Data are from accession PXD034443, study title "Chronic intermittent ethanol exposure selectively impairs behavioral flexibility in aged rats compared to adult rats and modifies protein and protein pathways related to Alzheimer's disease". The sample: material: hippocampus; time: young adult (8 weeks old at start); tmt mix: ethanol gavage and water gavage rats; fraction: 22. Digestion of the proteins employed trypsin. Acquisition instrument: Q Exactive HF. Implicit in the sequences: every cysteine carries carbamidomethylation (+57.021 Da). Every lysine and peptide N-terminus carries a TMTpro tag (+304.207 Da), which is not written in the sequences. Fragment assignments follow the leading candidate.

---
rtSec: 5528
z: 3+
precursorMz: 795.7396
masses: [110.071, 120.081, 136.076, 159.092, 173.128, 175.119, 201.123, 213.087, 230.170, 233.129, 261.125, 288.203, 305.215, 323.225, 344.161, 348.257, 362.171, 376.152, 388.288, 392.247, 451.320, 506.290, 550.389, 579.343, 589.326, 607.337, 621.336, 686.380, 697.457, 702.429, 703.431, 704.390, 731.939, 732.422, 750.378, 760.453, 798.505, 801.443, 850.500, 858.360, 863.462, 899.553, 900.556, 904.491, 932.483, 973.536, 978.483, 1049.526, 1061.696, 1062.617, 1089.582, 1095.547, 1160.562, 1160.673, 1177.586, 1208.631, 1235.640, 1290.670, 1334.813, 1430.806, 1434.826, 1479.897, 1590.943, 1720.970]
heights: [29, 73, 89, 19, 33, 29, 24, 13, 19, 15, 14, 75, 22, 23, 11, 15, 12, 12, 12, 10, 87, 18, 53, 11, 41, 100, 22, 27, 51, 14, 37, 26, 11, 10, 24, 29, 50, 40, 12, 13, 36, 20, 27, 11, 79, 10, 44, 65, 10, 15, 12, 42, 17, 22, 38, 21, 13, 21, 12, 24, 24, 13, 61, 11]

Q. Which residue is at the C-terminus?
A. Arginine [R].

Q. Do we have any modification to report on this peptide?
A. Modifications to report: none.

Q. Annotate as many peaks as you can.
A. 175.119: y_1; 288.203: y_2; 621.336: y_5; 750.378: y_6; 863.462: y_7; 978.483: y_8; 1049.526: y_9; 1177.586: y_10; 1290.670: y_11; 392.247: b_1; 506.290: b_2; 607.337: b_3; 704.390: b_4; 801.443: b_5; 932.483: b_6; 1095.547: b_7; 1208.631: b_8; 1160.562: y_10-17; 589.326: b_3-18; 686.380: b_4-18; 579.343: a_3; 904.491: a_6; 120.081: F immonium; 136.076: Y immonium; 305.215: cleaved tag

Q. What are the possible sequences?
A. SNTPPMYLQADIEAFDIR
How sure: 99%

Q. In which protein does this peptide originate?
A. N(6)-adenosine-methyltransferase non-catalytic subunit METTL14 (Mettl14, A6HVI9), residues 163 to 180 (shared; other genes: 1).

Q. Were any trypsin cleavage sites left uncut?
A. No site was missed.

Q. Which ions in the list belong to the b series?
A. b1, b2, b3, b4, b5, b6, b7 and b8.

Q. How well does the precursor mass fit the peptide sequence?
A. The calculated value is m/z 795.7408, and the resulting error is -1.6 ppm.